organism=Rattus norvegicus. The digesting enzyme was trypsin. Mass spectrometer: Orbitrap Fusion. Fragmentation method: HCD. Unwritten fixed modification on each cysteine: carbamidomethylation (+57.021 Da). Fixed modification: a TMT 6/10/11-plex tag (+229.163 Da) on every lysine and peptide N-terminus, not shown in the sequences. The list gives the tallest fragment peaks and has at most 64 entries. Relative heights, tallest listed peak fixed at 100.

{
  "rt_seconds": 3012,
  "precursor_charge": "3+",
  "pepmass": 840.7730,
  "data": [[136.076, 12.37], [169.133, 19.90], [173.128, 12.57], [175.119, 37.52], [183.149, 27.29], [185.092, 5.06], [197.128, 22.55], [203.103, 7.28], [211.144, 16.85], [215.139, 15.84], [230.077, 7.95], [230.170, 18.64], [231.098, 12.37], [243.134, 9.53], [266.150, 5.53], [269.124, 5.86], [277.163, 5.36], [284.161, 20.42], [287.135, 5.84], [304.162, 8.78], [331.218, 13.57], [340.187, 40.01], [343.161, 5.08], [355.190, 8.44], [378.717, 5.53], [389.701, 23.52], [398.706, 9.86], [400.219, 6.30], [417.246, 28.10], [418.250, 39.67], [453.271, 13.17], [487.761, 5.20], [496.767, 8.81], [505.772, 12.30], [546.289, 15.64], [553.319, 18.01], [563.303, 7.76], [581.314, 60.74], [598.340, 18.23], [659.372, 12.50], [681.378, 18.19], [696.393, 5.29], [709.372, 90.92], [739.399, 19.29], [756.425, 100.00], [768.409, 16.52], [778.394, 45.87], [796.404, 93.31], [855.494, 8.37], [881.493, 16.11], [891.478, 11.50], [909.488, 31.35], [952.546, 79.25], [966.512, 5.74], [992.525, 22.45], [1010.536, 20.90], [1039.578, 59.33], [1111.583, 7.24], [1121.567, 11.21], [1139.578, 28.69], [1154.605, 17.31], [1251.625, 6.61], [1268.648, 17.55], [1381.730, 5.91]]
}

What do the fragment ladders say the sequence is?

The precursor at m/z 840.7730 with charge 3+ has a neutral mass of 2519.297 Da.

y series read C-terminus first; origin at water plus a proton (19.018):
y1 175.119: +156.101 = R
y2 304.162: +129.043 = E
y3 417.246: +113.084 = L/I
y4 546.289: +129.043 = E
y5 659.372: +113.083 = L/I
y6 756.425: +97.053 = P
y7 855.494: +99.069 = V
y8 952.546: +97.052 = P
y9 1039.578: +87.032 = S
y10 1154.605: +115.027 = D
y11 1268.648: +114.043 = N
y12 1381.730: +113.082 = L/I
MH+ - last y ion: 1138.57 = a stretch of undetermined residues

Starting from a proton (1.007), the b series reads from the N-terminus:
b1 331.218: +330.211 = T with the terminal +229.16
b2 418.250: +87.032 = S
b3 581.314: +163.064 = Y
b4 709.372: +128.058 = Q
b5 796.404: +87.032 = S
b6 909.488: +113.084 = L/I
b7 1010.536: +101.048 = T
b8 1139.578: +129.042 = E

Peptide match TSYQSLTELNDSPVPLELER; calc. mass 2519.296 Da. These steps cannot tell L from I.

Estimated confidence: 0.99
Ion assignments: 136.08 imm Y; 169.13 internal PV-CO; 175.12 y_1; 183.15 internal PL-CO; 185.09 internal SP; 197.13 internal PV; 203.10 internal TE-CO; 211.14 internal PL; 215.14 internal LT; 230.08 internal ND; 230.17 whole tag; 231.10 internal TE; 243.13 internal EL; 266.15 internal SPV-H2O; 284.16 internal SPV; 287.14 y_2-NH3; 304.16 y_2; 331.22 b_1; 340.19 internal PLE; 343.16 internal LND; 378.72 y_6(2+); 400.22 y_3-NH3; 417.25 y_3; 418.25 b_2; 453.27 internal PLEL; 546.29 y_4; 553.32 a_3; 563.30 b_3-H2O; 581.31 b_3; 659.37 y_5; 681.38 a_4; 709.37 b_4; 739.40 y_6-NH3; 756.43 y_6; 768.41 a_5; 778.39 b_5-H2O; 796.40 b_5; 855.49 y_7; 881.49 a_6; 891.48 b_6-H2O; 909.49 b_6; 952.55 y_8; 992.53 b_7-H2O; 1010.54 b_7; 1039.58 y_9; 1111.58 a_8; 1121.57 b_8-H2O; 1139.58 b_8; 1154.61 y_10; 1251.63 y_11-NH3; 1268.65 y_11; 1381.73 y_12